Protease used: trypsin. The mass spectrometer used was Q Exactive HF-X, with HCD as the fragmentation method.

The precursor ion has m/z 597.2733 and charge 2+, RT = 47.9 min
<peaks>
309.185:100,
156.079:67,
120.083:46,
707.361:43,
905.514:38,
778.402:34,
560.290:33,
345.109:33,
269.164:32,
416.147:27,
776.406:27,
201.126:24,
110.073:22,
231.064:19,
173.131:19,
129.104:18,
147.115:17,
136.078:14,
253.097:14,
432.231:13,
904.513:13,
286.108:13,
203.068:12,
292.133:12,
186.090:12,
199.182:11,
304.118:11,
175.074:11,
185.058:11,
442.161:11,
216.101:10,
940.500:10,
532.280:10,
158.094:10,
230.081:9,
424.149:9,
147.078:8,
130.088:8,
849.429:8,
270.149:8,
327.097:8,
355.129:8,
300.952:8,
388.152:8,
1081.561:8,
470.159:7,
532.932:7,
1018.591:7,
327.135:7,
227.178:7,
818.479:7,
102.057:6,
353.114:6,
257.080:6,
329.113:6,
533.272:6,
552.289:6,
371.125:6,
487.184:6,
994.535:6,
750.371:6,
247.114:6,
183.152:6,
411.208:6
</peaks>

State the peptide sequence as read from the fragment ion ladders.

The 2+ precursor ion, m/z 597.2733, has neutral mass 1192.532 Da.

Start at 19.018 (water plus a proton) and follow the y series from the C-terminus:
y1 156.079: +137.061 = H
y2 269.164: +113.085 = L/I
y3 432.231: +163.067 = Y
y? 560.290: +128.059 = perhaps Q, or A + G (order unknown)
y? 707.361: +147.071 = F
y? 778.402: +71.041 = A
y? 849.429: +71.027 = A
Delta (MH+ - last y): 344.11 = a gap, left open

From the N-terminus, the b series, with one proton (1.007) as its origin:
b2 231.064: +230.057 = a gap consistent with D + D
b3 345.109: +114.045 = N
b4 416.147: +71.038 = A
b5 487.184: +71.037 = A

The steps fix <230.057>NAAF<128.059>YLH, where a mass stands for residues that they leave open. L = Leu or Ile.

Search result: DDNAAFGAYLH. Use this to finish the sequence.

230.057: DD, 230.054 by calculation
128.059: GA, 128.059 by calculation
The whole peptide comes to 1192.515 Da, against 1192.532 measured.

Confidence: 0.99
What each peak is: 110.07 = imm. H | 120.08 = imm. F | 136.08 = imm. Y | 156.08 = y1 | 158.09 = int(NA-CO) | 186.09 = int(NA) | 203.07 = a2 | 230.08 = int(DN) | 231.06 = b2 | 269.16 = y2 | 292.13 = int(GAY) | 327.10 = b3-H2O | 345.11 = b3 | 388.15 = a4 | 416.15 = b4 | 432.23 = y3 | 470.16 = b5-NH3 | 487.18 = b5 | 560.29 = y5 | 707.36 = y6 | 778.40 = y7 | 849.43 = y8